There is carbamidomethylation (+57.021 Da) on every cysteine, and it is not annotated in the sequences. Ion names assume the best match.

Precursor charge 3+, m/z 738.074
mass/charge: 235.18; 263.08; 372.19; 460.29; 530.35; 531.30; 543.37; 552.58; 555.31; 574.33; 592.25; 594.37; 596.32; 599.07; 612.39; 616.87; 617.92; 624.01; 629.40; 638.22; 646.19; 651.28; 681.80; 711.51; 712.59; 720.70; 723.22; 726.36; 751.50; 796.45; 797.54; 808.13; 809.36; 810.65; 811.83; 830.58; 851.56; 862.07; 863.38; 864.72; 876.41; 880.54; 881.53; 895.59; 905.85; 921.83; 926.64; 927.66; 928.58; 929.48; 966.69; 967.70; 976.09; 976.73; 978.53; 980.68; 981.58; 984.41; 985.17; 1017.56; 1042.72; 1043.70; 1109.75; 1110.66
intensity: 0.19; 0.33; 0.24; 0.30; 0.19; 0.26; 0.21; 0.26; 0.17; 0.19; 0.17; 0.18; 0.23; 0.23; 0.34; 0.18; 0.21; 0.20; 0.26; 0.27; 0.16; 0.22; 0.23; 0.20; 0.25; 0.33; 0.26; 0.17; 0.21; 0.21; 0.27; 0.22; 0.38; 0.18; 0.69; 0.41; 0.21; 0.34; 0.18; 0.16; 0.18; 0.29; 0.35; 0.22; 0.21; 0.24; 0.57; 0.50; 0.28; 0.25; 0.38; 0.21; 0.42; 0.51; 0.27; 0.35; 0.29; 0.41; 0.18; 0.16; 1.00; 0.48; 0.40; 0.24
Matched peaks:
720.70	y6+
851.56	y7+ +M
980.68	y8+ +E
1109.75	y9+ +E
624.01	y10++ +H
723.22	y12++ +PT
808.13	y14++ +LG
864.72	y15++ +L
978.53	y17++ +DL
1042.72	y19++ +GA
372.19	b4+
711.51	b7+ +LLL
966.69	b10+ +GPT
552.58	b11++ +H
616.87	b12++ +E
681.80	b13++ +E
984.41	b18++
862.07	b16-H2O++
751.50	y13++ or b8-NH3+
967.70	b10+ M+1
1110.66	y9+ M+1
Assignment: KGADLLLGPTHEEMFTLLVK
Assignment confidence: confident, 99%
Mods: none | Formula: C101H166N24O29S | Calculated mass: 2211.1973 Da | Matched intensity: 34% | Bonds covered: 13 of 19 | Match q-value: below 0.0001 | Protein match: Proline--tRNA ligase (proS, U1F940) | Residues: 102-121 | Protein's organism: Cutibacterium granulosum

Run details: The sample originates from Cutibacterium granulosum DSM 20700. The peptides come from proteins digested with trypsin. Acquired on Orbitrap Fusion Lumos with CID. Low-resolution MS/MS; allow 0.5 m/z on fragment masses.